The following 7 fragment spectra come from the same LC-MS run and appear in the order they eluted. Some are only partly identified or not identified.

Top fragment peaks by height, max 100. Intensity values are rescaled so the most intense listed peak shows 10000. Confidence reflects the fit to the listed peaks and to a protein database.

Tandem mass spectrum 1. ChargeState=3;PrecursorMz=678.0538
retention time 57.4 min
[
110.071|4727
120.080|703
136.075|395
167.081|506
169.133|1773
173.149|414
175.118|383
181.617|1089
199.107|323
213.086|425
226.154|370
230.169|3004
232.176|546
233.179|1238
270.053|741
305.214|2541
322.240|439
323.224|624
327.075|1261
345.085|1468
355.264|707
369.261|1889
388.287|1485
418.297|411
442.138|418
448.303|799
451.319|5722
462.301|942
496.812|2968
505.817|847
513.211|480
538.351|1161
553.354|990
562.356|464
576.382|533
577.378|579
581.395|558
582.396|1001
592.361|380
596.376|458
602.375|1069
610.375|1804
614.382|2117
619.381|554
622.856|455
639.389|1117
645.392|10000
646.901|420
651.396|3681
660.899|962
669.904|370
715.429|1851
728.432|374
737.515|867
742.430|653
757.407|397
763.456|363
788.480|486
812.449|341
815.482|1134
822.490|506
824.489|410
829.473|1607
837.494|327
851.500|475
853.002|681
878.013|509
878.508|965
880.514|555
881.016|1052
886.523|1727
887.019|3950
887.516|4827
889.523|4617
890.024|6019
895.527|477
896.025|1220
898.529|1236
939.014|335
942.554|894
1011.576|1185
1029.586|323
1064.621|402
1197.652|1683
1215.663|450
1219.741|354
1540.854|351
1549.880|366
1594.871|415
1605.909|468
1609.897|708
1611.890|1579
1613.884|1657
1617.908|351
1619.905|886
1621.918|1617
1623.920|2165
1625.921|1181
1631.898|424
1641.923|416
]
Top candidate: [TMTpro]-K[TMTpro]WS[Phospho]LNTYK[TMTpro] (very high)
Fragment assignments: 645.392 [p-98^3] | 451.319 [y1] | 496.812 [b3-98^2] | 305.214 [intact tag] | 614.382 [y2] | 369.261 [b1^2] | 715.429 [y3] | 610.375 [b5-98^2] | 1197.652 [y7-98] | 829.473 [y4] | 1011.576 [y6-98] | 553.354 [b4-98^2] | 660.899 [b6-98^2] | 462.301 [b2^2] | 942.554 [y5] | 737.515 [b1] | 742.430 [b7-98^2] | 596.376 [y2-18] | 136.075 [imm Y] | 1219.741 [b5-98] | 812.449 [y4-17]

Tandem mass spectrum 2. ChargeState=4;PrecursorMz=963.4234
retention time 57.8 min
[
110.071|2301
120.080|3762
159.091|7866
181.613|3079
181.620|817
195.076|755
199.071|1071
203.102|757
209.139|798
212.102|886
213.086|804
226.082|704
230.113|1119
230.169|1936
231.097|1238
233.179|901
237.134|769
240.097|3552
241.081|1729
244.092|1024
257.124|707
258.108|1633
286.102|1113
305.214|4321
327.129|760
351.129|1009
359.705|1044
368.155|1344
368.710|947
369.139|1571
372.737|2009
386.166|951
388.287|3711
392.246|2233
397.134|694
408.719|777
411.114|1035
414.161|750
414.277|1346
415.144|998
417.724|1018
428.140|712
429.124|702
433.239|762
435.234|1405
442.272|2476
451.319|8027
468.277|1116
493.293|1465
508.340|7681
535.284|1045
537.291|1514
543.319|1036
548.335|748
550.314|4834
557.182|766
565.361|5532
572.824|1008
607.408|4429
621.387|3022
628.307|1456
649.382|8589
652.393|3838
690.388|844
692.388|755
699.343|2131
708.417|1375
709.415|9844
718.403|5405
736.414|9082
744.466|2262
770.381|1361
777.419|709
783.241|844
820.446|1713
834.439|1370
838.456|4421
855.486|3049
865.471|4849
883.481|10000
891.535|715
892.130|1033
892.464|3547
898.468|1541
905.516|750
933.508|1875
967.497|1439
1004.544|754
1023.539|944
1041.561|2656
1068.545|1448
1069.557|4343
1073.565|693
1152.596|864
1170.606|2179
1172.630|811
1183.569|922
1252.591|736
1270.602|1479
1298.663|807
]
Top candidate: [TMTpro]-STGVSFWTQDS[Phospho]DENEQEQQSDTEEGSNK[TMTpro] (high); [TMTpro]-STGVSFWTQDSDENEQEQQS[Phospho]DTEEGSNK[TMTpro] (very low)
Fragment assignments, assuming the first: 883.481 [b6] | 709.415 [y4] | 736.414 [b5] | 649.382 [b4] | 451.319 [y1] | 159.091 [imm W] | 565.361 [y2] | 718.403 [b5-18] | 865.471 [b6-18] | 550.314 [b3] | 838.456 [y5] | 1069.557 [b7] | 305.214 [intact tag] | 652.393 [y3] | 120.080 [imm F] | 240.097 [int EQ-18] | 855.486 [a6] | 621.387 [a4] | 1041.561 [a7] | 392.246 [b1] | 1170.606 [b8] | 820.446 [y5-18] | 258.108 [int EQ] | 1270.602 [y9] | 493.293 [b2] | 1068.545 [y7] | 967.497 [y6] | 708.417 [a5] | 368.155 [int QEQ-18] | 231.097 [int TE] | 230.113 [int TQ] | 244.092 [int QD] | 386.166 [int QEQ] | 1183.569 [y8] | 212.102 [int TQ-18] | 1152.596 [b8-18] | 1298.663 [b9] | 213.086 [int TE-18] | 203.102 [int TE-28] | 692.388 [y4-17] | 548.335 [y2-17] | 1252.591 [y9-18] | 257.124 [int QQ]

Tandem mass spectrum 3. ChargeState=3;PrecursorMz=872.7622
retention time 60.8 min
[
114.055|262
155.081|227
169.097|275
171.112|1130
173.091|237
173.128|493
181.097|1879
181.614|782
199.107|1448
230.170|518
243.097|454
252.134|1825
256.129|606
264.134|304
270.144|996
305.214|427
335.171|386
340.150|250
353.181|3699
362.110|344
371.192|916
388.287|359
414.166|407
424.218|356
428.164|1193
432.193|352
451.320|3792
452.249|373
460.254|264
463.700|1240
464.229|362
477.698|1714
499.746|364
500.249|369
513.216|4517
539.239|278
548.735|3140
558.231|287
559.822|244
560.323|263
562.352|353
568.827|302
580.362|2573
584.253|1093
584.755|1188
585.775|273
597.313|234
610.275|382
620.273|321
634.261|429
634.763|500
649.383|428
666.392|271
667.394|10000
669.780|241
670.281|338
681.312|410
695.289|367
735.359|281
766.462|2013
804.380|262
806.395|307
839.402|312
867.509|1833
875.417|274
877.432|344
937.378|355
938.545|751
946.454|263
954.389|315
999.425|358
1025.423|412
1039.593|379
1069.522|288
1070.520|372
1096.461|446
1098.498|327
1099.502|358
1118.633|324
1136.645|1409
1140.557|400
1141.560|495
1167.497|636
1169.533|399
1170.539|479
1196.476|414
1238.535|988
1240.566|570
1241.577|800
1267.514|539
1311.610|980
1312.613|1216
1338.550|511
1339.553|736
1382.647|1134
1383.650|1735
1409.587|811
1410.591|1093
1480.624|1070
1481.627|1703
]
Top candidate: [Acetyl]-AEPPS[Phospho]PVHC[Carbamidomethyl]VAAAAPTATVSEK[TMTpro] (very high)
Fragment assignments: 667.394 [y3] | 451.320 [y1] | 580.362 [y2] | 766.462 [y4] | 867.509 [y5] | 252.134 [int APT-18] | 1383.650 [b14-98 13C] | 1481.627 [b14 13C] | 1136.645 [y8] | 1312.613 [b13-98 13C] | 1382.647 [b14-98] | 1410.591 [b13 13C] | 1480.624 [b14] | 270.144 [int APT] | 1311.610 [b13-98] | 371.192 [int PTAT] | 1409.587 [b13] | 1241.577 [b12-98 13C] | 938.545 [y6] | 1339.553 [b12 13C] | 1240.566 [b12-98] | 1267.514 [b11] | 1338.550 [b12] | 634.763 [b11^2 13C] | 1170.539 [b11-98 13C] | 243.097 [b2] | 634.261 [b11^2] | 649.383 [y3-18] | 305.214 [intact tag] | 1196.476 [b10] | 1169.533 [b11-98] | 1039.593 [y7] | 695.289 [int PPS[Phospho]PVH] | 999.425 [b9-98] | 1099.502 [b10-98 13C] | 937.378 [b8] | 562.352 [y2-18] | 362.110 [int PPS[Phospho]] | 670.281 [b12^2 13C] | 1098.498 [b10-98] | 1118.633 [y8-18] | 839.402 [b8-98] | 568.827 [y8^2] | 558.231 [int PPS[Phospho]PV] | 560.323 [y8-18^2 13C] | 114.055 [b1] | 340.150 [b3] | 559.822 [y8-18^2] | 669.780 [b12^2]

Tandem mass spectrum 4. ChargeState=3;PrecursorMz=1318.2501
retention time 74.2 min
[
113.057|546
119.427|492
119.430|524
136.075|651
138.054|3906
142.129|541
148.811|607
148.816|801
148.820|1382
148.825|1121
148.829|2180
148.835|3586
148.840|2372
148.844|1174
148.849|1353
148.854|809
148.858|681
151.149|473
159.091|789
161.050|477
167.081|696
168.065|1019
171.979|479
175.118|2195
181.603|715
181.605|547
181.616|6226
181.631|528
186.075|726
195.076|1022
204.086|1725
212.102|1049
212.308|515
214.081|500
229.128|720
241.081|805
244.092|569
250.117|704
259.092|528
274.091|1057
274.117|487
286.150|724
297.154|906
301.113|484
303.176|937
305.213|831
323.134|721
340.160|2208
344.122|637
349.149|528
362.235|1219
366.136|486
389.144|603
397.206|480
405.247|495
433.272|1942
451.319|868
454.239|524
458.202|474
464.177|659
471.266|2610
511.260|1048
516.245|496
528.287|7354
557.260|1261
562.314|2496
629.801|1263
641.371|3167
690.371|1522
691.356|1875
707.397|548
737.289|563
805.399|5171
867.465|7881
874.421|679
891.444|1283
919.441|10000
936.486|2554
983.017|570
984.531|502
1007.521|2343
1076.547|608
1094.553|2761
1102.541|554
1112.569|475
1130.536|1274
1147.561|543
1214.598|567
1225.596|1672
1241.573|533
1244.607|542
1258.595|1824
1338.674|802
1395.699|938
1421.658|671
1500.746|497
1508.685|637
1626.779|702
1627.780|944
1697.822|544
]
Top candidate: [TMTpro]-GAEQDNPNQYSWGENYAGSSGLMSAS[Phospho]PELGPAQR (very high)
Fragment assignments: 919.441 [b6] | 867.465 [y8] | 528.287 [y5] | 805.399 [b5] | 641.371 [y6] | 1094.553 [y11-98] | 471.266 [y4] | 936.486 [y9-98] | 562.314 [b3] | 1007.521 [y10-98] | 340.160 [int PNQ] | 175.118 [y1] | 433.272 [b2] | 1258.595 [b9] | 1225.596 [y12-98] | 690.371 [b4] | 891.444 [a6] | 1130.536 [b8] | 362.235 [b1] | 212.102 [int NP] | 511.260 [y5-17] | 1627.780 [y17-98 13C] | 1395.699 [y14-98] | 303.176 [y2] | 297.154 [int PAQ] | 305.213 [intact tag] | 1338.674 [y13-98] | 159.091 [imm W] | 286.150 [y2-17] | 1626.779 [y17-98] | 1421.658 [b10] | 464.177 [int GENY] | 136.075 [imm Y] | 1508.685 [b11] | 244.092 [int QD] | 1102.541 [a8] | 1697.822 [y18-98] | 1241.573 [b9-17] | 349.149 [int NYA] | 454.239 [y4-17] | 274.117 [int SW] | 301.113 [int GEN] | 397.206 [int PELG]

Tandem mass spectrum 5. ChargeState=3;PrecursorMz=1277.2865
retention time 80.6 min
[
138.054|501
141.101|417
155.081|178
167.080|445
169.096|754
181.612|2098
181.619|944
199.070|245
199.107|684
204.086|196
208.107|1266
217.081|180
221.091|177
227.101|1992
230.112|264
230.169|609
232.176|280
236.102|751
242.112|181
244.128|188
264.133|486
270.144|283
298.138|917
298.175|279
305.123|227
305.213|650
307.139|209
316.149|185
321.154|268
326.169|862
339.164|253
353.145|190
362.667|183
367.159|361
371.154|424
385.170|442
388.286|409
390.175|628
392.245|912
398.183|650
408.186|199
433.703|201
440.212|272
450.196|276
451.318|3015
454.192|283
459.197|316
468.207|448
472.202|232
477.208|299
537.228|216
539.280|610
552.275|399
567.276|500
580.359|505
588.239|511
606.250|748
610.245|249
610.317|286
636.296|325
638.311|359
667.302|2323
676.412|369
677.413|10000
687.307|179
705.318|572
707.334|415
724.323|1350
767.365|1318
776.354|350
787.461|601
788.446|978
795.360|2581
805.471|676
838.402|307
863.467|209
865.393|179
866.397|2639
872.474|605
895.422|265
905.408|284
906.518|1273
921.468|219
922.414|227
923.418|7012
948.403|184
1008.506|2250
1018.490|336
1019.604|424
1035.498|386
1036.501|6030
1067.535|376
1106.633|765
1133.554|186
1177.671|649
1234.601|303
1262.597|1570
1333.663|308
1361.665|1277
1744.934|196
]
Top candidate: [TMTpro]-SC[Carbamidomethyl]DGAAGLPEVPAESSSS[Phospho]PPGSEVASLTQPEK[TMTpro] (low); [TMTpro]-SC[Carbamidomethyl]DGAAGLPEVPAES[Phospho]SSSPPGSEVASLTQPEK[TMTpro] (very low); [TMTpro]-SC[Carbamidomethyl]DGAAGLPEVPAESS[Phospho]SSPPGSEVASLTQPEK[TMTpro] (very low); [TMTpro]-SC[Carbamidomethyl]DGAAGLPEVPAESSS[Phospho]SPPGSEVASLTQPEK[TMTpro] (very low)
Fragment assignments, assuming the first: 677.413 [y3] | 923.418 [b7] | 1036.501 [b8] | 451.318 [y1] | 866.397 [b6] | 795.360 [b5] | 667.302 [b3] | 1008.506 [a8] | 227.101 [int PE] | 1262.597 [b10] | 724.323 [b4] | 767.365 [a5] | 1361.665 [b11] | 906.518 [y5] | 788.446 [y4-17] | 298.138 [int PAE] | 392.245 [b1] | 326.169 [int PEV] | 1106.633 [y7] | 169.096 [int PA] | 199.107 [int PE-28] | 805.471 [y4] | 305.213 [intact tag] | 1177.671 [y8] | 872.474 [y14^2] | 787.461 [y4-18] | 580.359 [y2] | 567.276 [int PPGSEV] | 468.207 [int PPGSE] | 385.170 [int PAES] | 1019.604 [y6] | 371.154 [int PGSE] | 141.101 [int PA-28] | 552.275 [b2] | 1018.490 [b8-18] | 1333.663 [a11] | 838.402 [a6] | 1234.601 [a10] | 905.408 [b7-18] | 895.422 [a7] | 230.112 [int TQ] | 339.164 [int PPGS] | 199.070 [int ES-18] | 472.202 [int PAESS] | 863.467 [y14-18^2] | 1133.554 [b9] | 316.149 [int SEV] | 242.112 [int PGS] | 217.081 [int ES] | 155.081 [int PG]

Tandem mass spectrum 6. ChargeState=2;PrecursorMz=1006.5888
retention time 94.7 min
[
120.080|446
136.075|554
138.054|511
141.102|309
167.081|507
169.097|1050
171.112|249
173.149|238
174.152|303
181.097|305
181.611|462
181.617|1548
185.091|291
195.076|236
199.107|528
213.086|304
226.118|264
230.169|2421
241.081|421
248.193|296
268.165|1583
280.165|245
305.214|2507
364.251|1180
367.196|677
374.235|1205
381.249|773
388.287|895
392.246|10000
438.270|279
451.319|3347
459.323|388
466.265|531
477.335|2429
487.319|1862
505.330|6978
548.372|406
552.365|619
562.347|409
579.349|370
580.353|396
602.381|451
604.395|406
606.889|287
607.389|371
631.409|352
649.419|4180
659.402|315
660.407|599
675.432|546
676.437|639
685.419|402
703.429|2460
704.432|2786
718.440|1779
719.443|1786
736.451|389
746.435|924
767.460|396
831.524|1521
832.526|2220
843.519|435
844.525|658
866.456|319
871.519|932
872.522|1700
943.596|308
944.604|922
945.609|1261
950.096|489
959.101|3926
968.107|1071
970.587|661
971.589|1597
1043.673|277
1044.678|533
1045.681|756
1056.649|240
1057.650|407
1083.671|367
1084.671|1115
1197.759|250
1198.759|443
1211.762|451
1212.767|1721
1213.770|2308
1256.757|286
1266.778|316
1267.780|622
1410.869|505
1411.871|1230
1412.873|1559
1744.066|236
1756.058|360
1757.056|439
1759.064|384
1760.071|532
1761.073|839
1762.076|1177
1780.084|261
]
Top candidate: [TMTpro]-SLPTPAVLLS[Phospho]PTK[TMTpro] (very high)
Fragment assignments: 392.246 [b1] | 505.330 [b2] | 649.419 [y3] | 451.319 [y1] | 305.214 [intact tag] | 703.429 [b4] | 477.335 [a2] | 487.319 [b2-18] | 718.440 [y4-98] | 268.165 [int PAV] | 831.524 [y5-98] | 364.251 [a1] | 871.519 [b6] | 944.604 [y6-98] | 381.249 [int PAVL] | 367.196 [int PTPA] | 970.587 [b7] | 552.365 [y2] | 675.432 [a4] | 466.265 [int PTPAV] | 602.381 [b3] | 1211.762 [y9-98] | 843.519 [a6] | 685.419 [b4-18] | 579.349 [int PTPAVL] | 1083.671 [b8] | 631.409 [y3-18] | 1043.673 [y7-98]

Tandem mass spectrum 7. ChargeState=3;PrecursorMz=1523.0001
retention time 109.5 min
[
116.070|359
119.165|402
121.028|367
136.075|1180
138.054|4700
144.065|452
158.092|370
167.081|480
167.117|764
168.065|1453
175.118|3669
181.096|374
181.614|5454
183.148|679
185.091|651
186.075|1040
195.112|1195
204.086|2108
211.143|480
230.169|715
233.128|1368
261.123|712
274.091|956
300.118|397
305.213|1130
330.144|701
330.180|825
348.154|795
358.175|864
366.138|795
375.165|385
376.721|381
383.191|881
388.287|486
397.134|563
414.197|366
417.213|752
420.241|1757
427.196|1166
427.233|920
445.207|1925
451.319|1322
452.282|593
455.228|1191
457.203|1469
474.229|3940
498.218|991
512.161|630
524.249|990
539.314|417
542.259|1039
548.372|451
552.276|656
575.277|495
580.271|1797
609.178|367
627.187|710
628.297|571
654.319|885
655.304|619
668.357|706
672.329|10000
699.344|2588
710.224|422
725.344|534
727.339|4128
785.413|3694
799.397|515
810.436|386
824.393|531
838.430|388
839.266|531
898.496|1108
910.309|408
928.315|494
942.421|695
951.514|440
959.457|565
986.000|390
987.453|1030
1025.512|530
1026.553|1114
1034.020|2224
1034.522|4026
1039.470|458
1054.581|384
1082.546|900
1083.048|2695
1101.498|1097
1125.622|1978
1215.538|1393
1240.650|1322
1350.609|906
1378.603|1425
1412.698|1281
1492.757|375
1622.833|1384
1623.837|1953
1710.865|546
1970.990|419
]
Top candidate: [TMTpro]-DC[Carbamidomethyl]FPYNNYPDS[Phospho]DDDTEAPPPYSPIGDDVQLLPTPSDR (moderate); [TMTpro]-DC[Carbamidomethyl]FPYNNYPDSDDDT[Phospho]EAPPPYSPIGDDVQLLPTPSDR (very low)
Fragment assignments, assuming the first: 672.329 [y6] | 727.339 [b3] | 1034.522 [y19^2 13C] | 474.229 [y4] | 785.413 [y7] | 175.118 [y1] | 699.344 [a3] | 1034.020 [y19^2] | 1125.622 [y10] | 1623.837 [y15 13C] | 445.207 [int PPYS] | 580.271 [b2] | 420.241 [b1] | 457.203 [y4-17] | 1378.603 [b8] | 1215.538 [b7] | 1622.833 [y15] | 233.128 [int PY-28] | 1240.650 [y11] | 1412.698 [y13] | 195.112 [int PP] | 455.228 [int PPPY] | 136.075 [imm Y] | 305.213 [intact tag] | 1026.553 [y9] | 898.496 [y8] | 1101.498 [b6] | 542.259 [int PPPYS] | 987.453 [b5] | 498.218 [int PIGDD] | 1350.609 [a8] | 1082.546 [y20^2] | 654.319 [y6-18] | 383.191 [int PIGD] | 358.175 [int PPY] | 348.154 [int PYS] | 167.117 [int PP-28] | 261.123 [int PY] | 330.144 [int PYS-18] | 183.148 [int PI-28] | 552.276 [a2] | 185.091 [int SP] | 655.304 [y6-17] | 452.282 [int QLLP] | 959.457 [a5] | 824.393 [b4] | 1025.512 [y19-17^2] | 575.277 [y5] | 167.081 [int SP-18] | 211.143 [int PI] | 300.118 [int PSD] | 375.165 [int PYN] | 158.092 [y1-17]

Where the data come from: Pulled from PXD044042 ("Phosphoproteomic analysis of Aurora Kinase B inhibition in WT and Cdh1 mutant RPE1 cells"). The sample was sourced from Homo sapiens. Protein digestion was performed with trypsin. Tandem mass spectra were obtained on Orbitrap Eclipse by means of HCD fragmentation.